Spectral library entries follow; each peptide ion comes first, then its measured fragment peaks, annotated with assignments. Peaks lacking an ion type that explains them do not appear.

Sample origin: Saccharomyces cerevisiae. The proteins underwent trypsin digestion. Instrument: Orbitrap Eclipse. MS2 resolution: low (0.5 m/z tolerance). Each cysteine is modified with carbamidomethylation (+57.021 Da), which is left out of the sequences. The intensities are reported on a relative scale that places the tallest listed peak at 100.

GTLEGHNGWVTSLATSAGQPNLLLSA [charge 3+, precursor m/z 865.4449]
290.15	5	y_3
403.11	3	y_4
712.84	13	b_14(2+) or y_15-H2O(2+)
727.47	68	y_7
728.46	31	y_7 13C
806.76	53	b_16(2+)
841.89	68	b_17(2+)
912.50	33	y_9
913.56	17	y_9 13C
925.46	17	b_19-H2O(2+)
934.45	100	b_19(2+)
983.59	20	y_10
984.49	8	y_10 13C
1039.96	5	b_21(2+)
1051.47	6	b_10
1070.52	11	y_11
1096.98	28	b_22(2+)
1097.58	26	y_22(2+)
1153.06	50	b_23(2+)
1210.09	98	b_24(2+)
1352.76	2	b_13
Confidence: very high, 99%